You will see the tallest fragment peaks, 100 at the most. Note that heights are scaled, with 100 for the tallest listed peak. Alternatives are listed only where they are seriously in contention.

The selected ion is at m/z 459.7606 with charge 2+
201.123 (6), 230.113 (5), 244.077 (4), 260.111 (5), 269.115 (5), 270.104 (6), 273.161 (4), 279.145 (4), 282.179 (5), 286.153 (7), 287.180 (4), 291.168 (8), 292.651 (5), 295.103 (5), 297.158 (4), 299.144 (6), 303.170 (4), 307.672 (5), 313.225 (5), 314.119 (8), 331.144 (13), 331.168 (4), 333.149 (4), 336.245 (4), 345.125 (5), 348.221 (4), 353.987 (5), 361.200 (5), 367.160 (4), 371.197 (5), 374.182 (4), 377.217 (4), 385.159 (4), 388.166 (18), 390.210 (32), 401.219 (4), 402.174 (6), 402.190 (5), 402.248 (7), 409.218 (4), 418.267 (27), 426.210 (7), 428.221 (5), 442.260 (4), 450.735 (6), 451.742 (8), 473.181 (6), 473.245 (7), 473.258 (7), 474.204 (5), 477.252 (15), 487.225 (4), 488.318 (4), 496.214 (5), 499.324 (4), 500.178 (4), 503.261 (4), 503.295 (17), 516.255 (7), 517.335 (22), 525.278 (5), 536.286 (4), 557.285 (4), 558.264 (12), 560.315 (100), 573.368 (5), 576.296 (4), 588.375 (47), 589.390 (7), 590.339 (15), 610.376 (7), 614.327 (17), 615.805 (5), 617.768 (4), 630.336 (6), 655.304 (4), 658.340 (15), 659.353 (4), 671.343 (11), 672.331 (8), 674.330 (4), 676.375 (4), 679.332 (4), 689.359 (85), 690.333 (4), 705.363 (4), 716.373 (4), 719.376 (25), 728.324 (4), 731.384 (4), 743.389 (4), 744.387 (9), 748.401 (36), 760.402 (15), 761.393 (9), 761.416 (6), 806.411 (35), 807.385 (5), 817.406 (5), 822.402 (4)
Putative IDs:
1. (cam)-IC(cam)AVGITK [moderate]
Peak annotations:
mz,ion
588.375,y6
748.401,y7
418.267,y4
517.335,y5
331.144,b2
558.264,b5
671.343,b6
201.123,y4-NH3(2+)
402.174,b3
499.324,y5-H2O
374.182,a3
731.384,y7-NH3

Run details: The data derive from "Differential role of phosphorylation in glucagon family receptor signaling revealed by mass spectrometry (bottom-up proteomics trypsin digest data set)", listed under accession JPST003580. Sample source (organism): Homo sapiens. Sample details: strain: FreeStyle 293-F; material: cells; treatment: glucagon (1-29); dose: 1 µM; time: 10 min. The digesting enzyme was trypsin.